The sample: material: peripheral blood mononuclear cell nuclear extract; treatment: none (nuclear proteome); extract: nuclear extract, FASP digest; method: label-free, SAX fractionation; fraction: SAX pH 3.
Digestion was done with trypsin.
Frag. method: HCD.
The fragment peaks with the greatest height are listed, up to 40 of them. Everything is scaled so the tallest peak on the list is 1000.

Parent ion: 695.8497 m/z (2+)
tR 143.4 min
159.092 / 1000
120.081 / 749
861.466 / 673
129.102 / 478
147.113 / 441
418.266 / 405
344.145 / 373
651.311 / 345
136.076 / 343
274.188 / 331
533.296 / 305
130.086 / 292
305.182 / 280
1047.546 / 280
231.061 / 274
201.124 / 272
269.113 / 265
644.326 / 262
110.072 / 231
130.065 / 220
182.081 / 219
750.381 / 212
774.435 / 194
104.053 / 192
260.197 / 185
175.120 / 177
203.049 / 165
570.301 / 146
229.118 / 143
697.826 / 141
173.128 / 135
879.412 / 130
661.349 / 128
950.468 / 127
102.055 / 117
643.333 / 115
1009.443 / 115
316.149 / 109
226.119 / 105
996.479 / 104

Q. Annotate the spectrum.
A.
159.092	imm(W)
861.466	y8
129.102	y1-H2O
147.113	y1
418.266	y4
344.145	b3
533.296	y5
130.086	y1-NH3
305.182	y3
1047.546	y9
231.061	b2
201.124	internal SI
644.326	y6-NH3
774.435	y7
229.118	internal DL
173.128	internal SI-CO
661.349	y6
316.149	a3

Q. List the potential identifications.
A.
1. DDLWSIQN(deam)LGTK, 0.99

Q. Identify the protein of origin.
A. Integrin beta-3 (ITGB3, P05106), residues 152 to 163.

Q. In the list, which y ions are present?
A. y1, y3, y4, y5, y6, y7, y8 and y9.

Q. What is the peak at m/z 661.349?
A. At m/z 661.349: y6, corresponding to the last 6 residues (QNLGTK), charge 1+.